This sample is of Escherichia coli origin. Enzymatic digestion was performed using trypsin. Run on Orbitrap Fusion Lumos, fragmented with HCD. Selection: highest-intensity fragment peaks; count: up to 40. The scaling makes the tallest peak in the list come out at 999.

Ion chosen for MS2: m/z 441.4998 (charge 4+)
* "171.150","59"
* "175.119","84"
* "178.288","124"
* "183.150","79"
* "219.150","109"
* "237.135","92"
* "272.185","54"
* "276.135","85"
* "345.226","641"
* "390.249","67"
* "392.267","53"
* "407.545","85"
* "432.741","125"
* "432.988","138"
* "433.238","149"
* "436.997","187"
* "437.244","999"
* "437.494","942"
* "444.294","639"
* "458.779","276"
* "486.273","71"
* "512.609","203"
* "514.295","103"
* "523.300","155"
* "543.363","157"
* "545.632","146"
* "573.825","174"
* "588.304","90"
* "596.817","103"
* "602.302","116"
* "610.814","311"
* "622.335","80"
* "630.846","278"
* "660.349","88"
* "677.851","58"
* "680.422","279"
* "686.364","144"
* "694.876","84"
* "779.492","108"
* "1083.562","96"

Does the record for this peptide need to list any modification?
No.

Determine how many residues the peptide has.
15 residues in total.

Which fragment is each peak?
y1 175.119, HV internal 237.135, y5++ 272.185, FQ internal 276.135, y3 345.226, y7++ 390.249, b10+++ 407.545, prec-H2O++++ 436.997, prec-NH3++++ 437.244, prec-NH3++++ M+1 437.494, y4 444.294, y8++ 458.779, b4-NH3 486.273, y13+++ 512.609, y9-H2O++ 514.295, y9++ 523.300, y5 543.363, y14+++ 545.632, y10++ 573.825, b10-NH3++ 602.302, b10++ 610.814, y11-NH3++ 622.335, y11++ 630.846, b11++ 660.349, y6 680.422, y12-NH3++ 686.364, y12++ 694.876, y7 779.492, b9 1083.562

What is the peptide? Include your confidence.
KVFQNTEHVHVVGLR (confidence 0.99)

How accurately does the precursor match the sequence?
Compared with the calculated m/z (441.4982), the error amounts to +3.5 ppm.